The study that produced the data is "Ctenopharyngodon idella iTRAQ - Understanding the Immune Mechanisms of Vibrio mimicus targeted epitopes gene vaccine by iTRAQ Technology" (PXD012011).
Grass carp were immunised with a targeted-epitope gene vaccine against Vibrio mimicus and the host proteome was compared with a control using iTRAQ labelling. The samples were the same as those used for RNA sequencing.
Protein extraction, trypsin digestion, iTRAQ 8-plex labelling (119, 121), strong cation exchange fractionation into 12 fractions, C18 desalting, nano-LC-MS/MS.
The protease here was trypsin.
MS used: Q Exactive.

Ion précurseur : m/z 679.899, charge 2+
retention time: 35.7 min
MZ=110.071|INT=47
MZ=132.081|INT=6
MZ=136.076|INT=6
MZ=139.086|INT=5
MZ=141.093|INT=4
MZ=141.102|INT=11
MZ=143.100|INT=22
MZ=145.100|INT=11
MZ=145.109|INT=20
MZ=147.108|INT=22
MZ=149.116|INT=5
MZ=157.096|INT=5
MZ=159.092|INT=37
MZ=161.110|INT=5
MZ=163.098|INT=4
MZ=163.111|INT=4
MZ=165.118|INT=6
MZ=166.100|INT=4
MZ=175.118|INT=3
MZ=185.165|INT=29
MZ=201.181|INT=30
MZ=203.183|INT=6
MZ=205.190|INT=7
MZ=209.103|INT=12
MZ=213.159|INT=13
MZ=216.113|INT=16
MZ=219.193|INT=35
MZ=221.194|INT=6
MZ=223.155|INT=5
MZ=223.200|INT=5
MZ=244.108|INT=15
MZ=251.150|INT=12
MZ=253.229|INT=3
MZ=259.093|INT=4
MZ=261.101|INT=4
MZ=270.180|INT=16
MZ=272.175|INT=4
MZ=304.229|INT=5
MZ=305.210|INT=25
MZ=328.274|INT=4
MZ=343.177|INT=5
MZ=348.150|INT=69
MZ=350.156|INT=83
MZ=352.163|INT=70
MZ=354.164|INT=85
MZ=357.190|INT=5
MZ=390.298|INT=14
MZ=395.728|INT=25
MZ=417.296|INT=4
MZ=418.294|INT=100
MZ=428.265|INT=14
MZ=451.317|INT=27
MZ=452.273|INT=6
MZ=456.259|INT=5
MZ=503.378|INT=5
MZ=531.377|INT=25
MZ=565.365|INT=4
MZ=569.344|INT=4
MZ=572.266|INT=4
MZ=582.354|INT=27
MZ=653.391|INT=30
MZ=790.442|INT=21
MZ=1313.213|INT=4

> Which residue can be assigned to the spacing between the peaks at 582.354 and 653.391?
They sit 71.037 apart, and that matches alanine (A) (residue mass 71.037).

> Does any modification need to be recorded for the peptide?
Yes. Mods: an iTRAQ 8-plex tag on K9.

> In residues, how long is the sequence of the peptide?
Length: 9 residues.

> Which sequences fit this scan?
LVGWLHAMK[+304.2054]
Match confidence: 99%

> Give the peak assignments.
* 110.071 = H immonium
* 159.092 = W immonium
* 185.165 = a2
* 213.159 = b2
* 270.180 = b3
* 305.210 = tag ion
* 343.177 = internal VGW
* 357.190 = internal GWL
* 395.728 = y4(2+)
* 428.265 = a4
* 451.317 = y1
* 452.273 = y5(2+)
* 456.259 = b4
* 569.344 = b5
* 582.354 = y2
* 653.391 = y3
* 790.442 = y4

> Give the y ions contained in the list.
y1, y2, y3, y4 and y5.

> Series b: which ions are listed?
b2, b3, b4 and b5.